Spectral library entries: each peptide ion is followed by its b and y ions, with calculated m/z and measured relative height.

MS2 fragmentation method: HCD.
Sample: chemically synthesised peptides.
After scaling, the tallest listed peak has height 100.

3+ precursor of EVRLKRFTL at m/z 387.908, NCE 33
132.102  95.4 = y1 | 233.150  21.0 = y2 | 385.219  10.3 = b3 | 391.753  31.5 = b6^2 | 465.288  49.2 = b7^2 |
467.303  56.2 = y7^2 | 498.303  66.1 = b4 | 515.811  100.0 = b8^2 | 516.837  88.5 = y8^2 | 536.319  34.3 = y4 |
626.398  10.7 = b5 | 664.414  26.4 = y5 | 777.498  12.6 = y6

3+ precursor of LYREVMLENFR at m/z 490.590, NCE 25
175.119  7.5 = y1 | 218.619  1.1 = y3^2 | 277.155  1.5 = b2 | 281.653  2.9 = b4^2 | 283.140  2.0 = y4^2 |
322.187  9.0 = y2 | 331.187  13.7 = b5^2 | 339.682  19.5 = y5^2 | 396.707  11.4 = b6^2 | 405.202  6.2 = y6^2 |
433.256  2.5 = b3 | 436.230  52.8 = y3 | 453.249  2.9 = b7^2 | 454.737  0.1 = y7^2 | 517.771  1.3 = b8^2 |
562.298  8.9 = b4 | 565.273  100.0 = y4 | 574.792  0.3 = b9^2 | 597.308  17.3 = y9^2 | 648.326  0.1 = b10^2 |
661.367  49.3 = b5 | 678.357  72.1 = y5 | 678.840  32.2 = y10^2 | 792.407  52.9 = b6 | 809.397  12.8 = y6 |
905.491  7.7 = b7 | 908.466  0.3 = y7 | 1034.534  1.1 = b8 | 1037.508  0.2 = y8 | 1148.577  0.1 = b9

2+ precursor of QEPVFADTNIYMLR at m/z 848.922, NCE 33
175.119  15.5 = y1 | 258.108  23.0 = b2 | 288.203  5.4 = y2 | 355.161  6.5 = b3 | 419.243  8.1 = y3 |
454.230  2.8 = b4 | 582.307  18.0 = y4 | 601.298  1.6 = b5 | 695.391  6.0 = y5 | 720.371  17.5 = y12^2 |
809.434  11.2 = y6 | 910.482  43.2 = y7 | 1025.508  46.6 = y8 | 1096.546  70.8 = y9 | 1243.614  100.0 = y10 |
1342.682  14.5 = y11 | 1439.735  74.3 = y12 | 1568.778  1.8 = y13

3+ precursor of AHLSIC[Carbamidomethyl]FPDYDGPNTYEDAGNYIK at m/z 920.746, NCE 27
147.113  17.7 = y1 | 209.103  31.9 = b2 | 260.197  17.0 = y2 | 322.187  27.9 = b3 | 341.671  3.3 = b6^2 |
409.219  13.4 = b4 | 415.205  3.1 = b7^2 | 423.260  11.6 = y3 | 522.303  17.9 = b5 | 537.303  7.7 = y4 |
587.275  3.5 = y10^2 | 594.325  25.6 = y5 | 665.362  31.7 = y6 | 682.334  45.7 = b6 | 688.801  3.2 = b12^2 |
692.823  50.1 = y12^2 | 721.333  24.6 = y13^2 | 780.389  51.3 = y7 | 794.348  3.8 = b14^2 | 829.403  100.0 = b7 |
844.872  17.1 = b15^2 | 909.431  97.9 = y8 | 926.455  5.7 = b8 | 966.418  33.4 = y17^2 | 1039.953  8.4 = y18^2 |
1041.482  30.1 = b9 | 1072.495  73.8 = y9 | 1112.468  3.4 = b20^2 | 1173.542  32.9 = y10 | 1204.546  16.3 = b10 |
1251.021  3.8 = b22^2 | 1287.585  12.1 = y11 | 1319.573  32.2 = b11 | 1376.594  37.1 = b12 | 1384.638  17.9 = y12 |
1441.659  18.6 = y13 | 1556.686  10.5 = y14 | 1587.690  3.5 = b14 | 1834.777  3.2 = y16

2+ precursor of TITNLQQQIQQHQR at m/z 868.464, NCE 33
175.119  27.5 = y1 | 215.139  52.0 = b2 | 303.178  40.9 = y2 | 316.187  16.9 = b3 | 430.230  21.9 = b4 |
440.236  59.5 = y3 | 533.281  3.7 = y8^2 | 543.314  27.9 = b5 | 568.295  49.4 = y4 | 597.310  6.9 = y9^2 |
653.852  16.5 = y10^2 | 671.372  6.7 = b6 | 696.354  87.0 = y5 | 710.874  18.6 = y11^2 | 761.398  47.9 = y12^2 |
781.408  4.3 = b13^2 | 799.431  7.7 = b7 | 809.438  60.4 = y6 | 817.940  3.0 = y13^2 | 927.489  6.1 = b8 |
937.496  65.9 = y7 | 1040.573  4.1 = b9 | 1065.555  100.0 = y8 | 1193.613  97.0 = y9 | 1296.691  1.3 = b11 |
1306.698  24.9 = y10 | 1420.740  19.9 = y11 | 1433.750  2.5 = b12 | 1521.788  21.4 = y12 | 1561.808  2.1 = b13

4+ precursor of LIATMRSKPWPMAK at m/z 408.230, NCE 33
147.113  99.8 = y1 | 218.150  46.9 = y2 | 227.175  42.0 = b2 | 349.190  11.8 = y3 | 365.191  19.2 = y6^2 |
387.221  7.0 = b7^2 | 444.902  6.5 = y11^3 | 446.243  100.0 = y4 | 468.581  31.8 = y12^3 | 616.326  16.5 = y10^2 |
632.323  13.2 = y5 | 666.849  44.3 = y11^2 | 702.368  67.4 = y12^2 | 729.375  18.6 = y6

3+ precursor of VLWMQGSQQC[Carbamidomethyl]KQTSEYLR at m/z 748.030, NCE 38
175.119  86.8 = y1 | 213.160  42.3 = b2 | 288.203  24.9 = y2 | 399.239  26.8 = b3 | 451.266  53.7 = y3 |
580.309  21.4 = y4 | 592.790  16.2 = y9^2 | 667.341  71.6 = y5 | 764.365  8.0 = y12^2 | 768.389  100.0 = y6 |
792.875  45.0 = y13^2 | 856.905  16.2 = y14^2 | 896.447  97.6 = y7 | 922.425  28.3 = y15^2 | 1024.542  54.7 = y8 |
1184.573  59.2 = y9 | 1312.631  30.9 = y10 | 1584.744  16.8 = y13